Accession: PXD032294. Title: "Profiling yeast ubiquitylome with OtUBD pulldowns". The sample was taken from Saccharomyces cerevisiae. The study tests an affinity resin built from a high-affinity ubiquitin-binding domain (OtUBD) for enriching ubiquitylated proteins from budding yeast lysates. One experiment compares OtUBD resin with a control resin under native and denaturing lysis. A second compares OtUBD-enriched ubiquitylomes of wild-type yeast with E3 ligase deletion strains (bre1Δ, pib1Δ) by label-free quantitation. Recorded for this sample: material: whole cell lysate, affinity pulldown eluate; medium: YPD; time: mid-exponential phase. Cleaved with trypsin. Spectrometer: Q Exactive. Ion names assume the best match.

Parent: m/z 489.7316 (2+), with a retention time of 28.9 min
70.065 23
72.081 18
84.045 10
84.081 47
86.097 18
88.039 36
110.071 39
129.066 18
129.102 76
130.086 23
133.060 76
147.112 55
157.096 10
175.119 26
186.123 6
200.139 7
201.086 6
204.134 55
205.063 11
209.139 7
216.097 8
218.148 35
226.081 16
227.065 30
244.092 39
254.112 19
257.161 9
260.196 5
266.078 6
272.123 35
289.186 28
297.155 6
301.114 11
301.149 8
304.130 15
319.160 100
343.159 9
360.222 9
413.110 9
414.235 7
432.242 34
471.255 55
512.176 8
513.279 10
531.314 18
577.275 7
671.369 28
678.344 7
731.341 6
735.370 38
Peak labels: Imm-V at 72.081, Imm-Q-NH3 at 84.045, Imm-K-NH3 at 84.081, Imm-L/I at 86.097, a1 at 88.039, y1-H2O at 129.102, y1-NH3 at 130.086, y1 at 147.112, y2-H2O at 186.123, y2 at 204.134, int. GM(ox) at 205.063, a2 at 216.097, b2-H2O at 226.081, b2-NH3 at 227.065, b2 at 244.092, b3 at 301.114, y3-H2O at 301.149, int. GM(ox)V at 304.130, y3 at 319.160, y4-H2O at 414.235, y4 at 432.242, y5 at 531.314, y7-CH4SO at 671.369, y6 at 678.344, y7 at 735.370
Proposed sequence: DQGM(ox)VIN(deam)GK (0.99)
Calculated mass: 977.4488 Da
Backbone bonds with an ion: 7 of 8
Protein match: Protein transport protein SEC61 (SEC61, P32915)
Protein positions: 397-405
Organism: Saccharomyces cerevisiae
Precursor neutral mass: 977.449 Da
Residues whose order the peaks leave open: D1-Q2